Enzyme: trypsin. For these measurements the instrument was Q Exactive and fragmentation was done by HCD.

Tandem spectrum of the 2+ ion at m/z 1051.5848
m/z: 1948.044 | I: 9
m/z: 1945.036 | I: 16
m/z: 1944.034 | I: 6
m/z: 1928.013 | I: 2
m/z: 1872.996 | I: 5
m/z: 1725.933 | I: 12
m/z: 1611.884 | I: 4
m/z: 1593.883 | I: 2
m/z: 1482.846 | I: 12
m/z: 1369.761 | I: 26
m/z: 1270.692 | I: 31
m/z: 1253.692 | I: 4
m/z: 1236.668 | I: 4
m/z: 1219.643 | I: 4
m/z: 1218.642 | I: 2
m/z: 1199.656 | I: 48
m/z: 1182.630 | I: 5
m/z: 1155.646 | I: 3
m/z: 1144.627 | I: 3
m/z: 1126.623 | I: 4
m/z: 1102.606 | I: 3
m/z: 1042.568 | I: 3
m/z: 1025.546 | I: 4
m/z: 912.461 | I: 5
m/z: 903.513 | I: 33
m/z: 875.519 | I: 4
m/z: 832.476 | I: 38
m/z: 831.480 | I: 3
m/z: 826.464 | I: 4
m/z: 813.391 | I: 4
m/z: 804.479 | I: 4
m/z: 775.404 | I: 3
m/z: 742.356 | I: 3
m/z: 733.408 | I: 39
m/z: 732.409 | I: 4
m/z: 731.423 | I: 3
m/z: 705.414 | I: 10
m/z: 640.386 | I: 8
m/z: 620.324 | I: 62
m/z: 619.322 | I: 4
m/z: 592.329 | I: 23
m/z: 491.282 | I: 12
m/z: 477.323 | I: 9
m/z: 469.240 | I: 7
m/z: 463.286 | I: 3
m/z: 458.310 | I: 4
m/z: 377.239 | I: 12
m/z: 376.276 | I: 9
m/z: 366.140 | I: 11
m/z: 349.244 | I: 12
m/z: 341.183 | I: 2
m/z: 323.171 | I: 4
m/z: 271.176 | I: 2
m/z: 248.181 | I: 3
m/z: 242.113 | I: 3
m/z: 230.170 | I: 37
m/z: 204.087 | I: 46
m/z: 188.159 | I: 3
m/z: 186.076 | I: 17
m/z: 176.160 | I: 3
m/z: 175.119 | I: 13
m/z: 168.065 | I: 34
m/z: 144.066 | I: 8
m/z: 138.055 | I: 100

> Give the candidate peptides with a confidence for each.
[TMT6plex]-FNEIVAPGSVQC[Carbamidomethyl]LAVLR - 99%

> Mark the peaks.
| m/z | ion |
|---|---|
| 175.119 | y1 +R |
| 458.310 | y4 +AVL |
| 731.423 | y6 +C[Carbamidomethyl]L |
| 1102.606 | y10 |
| 1199.656 | y11 +P |
| 1270.692 | y12 +A |
| 1369.761 | y13 +V |
| 1482.846 | y14 +I |
| 1611.884 | y15 +E |
| 1725.933 | y16 +N |
| 377.239 | b1 +[TMT6plex]-F |
| 491.282 | b2 +N |
| 620.324 | b3 +E |
| 733.408 | b4 +I |
| 832.476 | b5 +V |
| 903.513 | b6 +A |
| 1144.627 | b9 +PGS |
| 271.176 | y2-NH3 |
| 1182.630 | y11-NH3 |
| 1593.883 | y15-H2O |
| 349.244 | a1 |
| 463.286 | a2 |
| 592.329 | a3 |
| 705.414 | a4 |
| 804.479 | a5 |
| 875.519 | a6 |
| 242.113 | internal-PGS |
| 341.183 | internal-PGSV |
| 469.240 | internal-PGSVQ |
| 230.170 | cleaved tag |

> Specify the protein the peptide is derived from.
Serine/threonine-protein kinase MRCK beta (CDC42BPB, Q9Y5S2), residues 1367 to 1383.